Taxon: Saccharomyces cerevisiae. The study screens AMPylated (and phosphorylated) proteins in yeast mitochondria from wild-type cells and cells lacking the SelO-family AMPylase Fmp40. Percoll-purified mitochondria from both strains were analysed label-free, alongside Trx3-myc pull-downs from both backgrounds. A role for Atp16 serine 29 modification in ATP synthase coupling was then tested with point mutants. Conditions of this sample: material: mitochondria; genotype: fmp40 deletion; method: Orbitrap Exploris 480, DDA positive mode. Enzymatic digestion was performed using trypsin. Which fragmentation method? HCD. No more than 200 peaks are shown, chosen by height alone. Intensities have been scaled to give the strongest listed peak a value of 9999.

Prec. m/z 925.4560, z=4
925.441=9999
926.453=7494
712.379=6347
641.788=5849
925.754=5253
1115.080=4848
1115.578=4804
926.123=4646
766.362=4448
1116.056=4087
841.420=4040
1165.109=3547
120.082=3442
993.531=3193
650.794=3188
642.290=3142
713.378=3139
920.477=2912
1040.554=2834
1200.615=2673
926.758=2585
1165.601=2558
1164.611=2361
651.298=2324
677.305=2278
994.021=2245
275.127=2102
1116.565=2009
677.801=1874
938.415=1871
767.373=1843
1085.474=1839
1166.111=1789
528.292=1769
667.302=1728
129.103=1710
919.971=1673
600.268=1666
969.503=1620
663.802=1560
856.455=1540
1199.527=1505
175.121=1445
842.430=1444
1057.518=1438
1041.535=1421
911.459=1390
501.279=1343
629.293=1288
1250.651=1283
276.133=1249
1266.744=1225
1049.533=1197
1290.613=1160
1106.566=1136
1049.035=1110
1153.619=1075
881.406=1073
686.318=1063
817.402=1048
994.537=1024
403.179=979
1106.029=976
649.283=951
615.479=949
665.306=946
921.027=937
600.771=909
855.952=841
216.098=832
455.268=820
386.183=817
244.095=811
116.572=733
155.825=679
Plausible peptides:
* HHQTYVN(deam)GFNTAVDQFQELSDLLAKEPSPANAR 0.95
Elemental formula: C162H244N46O54
Calculated mass: 3697.7761 Da
Mass error: +5.1 ppm
Taxon: Saccharomyces cerevisiae
Assigned peaks: Imm-F (120.08) | y1 (175.12) | NT internal (216.10) | DQ internal (244.10) | b2 (275.13) | b3 (403.18) | y5 (528.29) | b10^2+ (600.27) | b10^2+ isotope (600.77) | b11-18^2+ (641.79) | b11-18^2+ isotope (642.29) | b5-18 (649.28) | b11^2+ (650.79) | b11^2+ isotope (651.30) | b5 (667.30) | b12-18^2+ (677.31) | b12-18^2+ isotope (677.80) | b12^2+ (686.32) | y7 (712.38) | y7 isotope (713.38) | b6 (766.36) | y8 (841.42) | y8 isotope (842.43) | y16^2+ (855.95) | y16^2+ isotope (856.46) | b7 (881.41) | y17-17^2+ (911.46) | y17^2+ (919.97) | y17^2+ isotope (920.48) | b8 (938.42) | y9 (969.50) | y18^2+ (993.53) | y10 (1040.55) | y19-17^2+ (1049.04) | y19-17^2+ isotope (1049.53) | b9 (1085.47) | y20-17^2+ (1106.57) | y20^2+ (1115.08) | y20^2+ isotope (1115.58) | y11 (1153.62) | y21^2+ (1164.61) | y21^2+ isotope (1165.11) | y21^2+ 2nd isotope (1165.60) | y21^2+ 3rd isotope (1166.11) | b10 (1199.53) | y23^2+ (1250.65) | y12 (1266.74)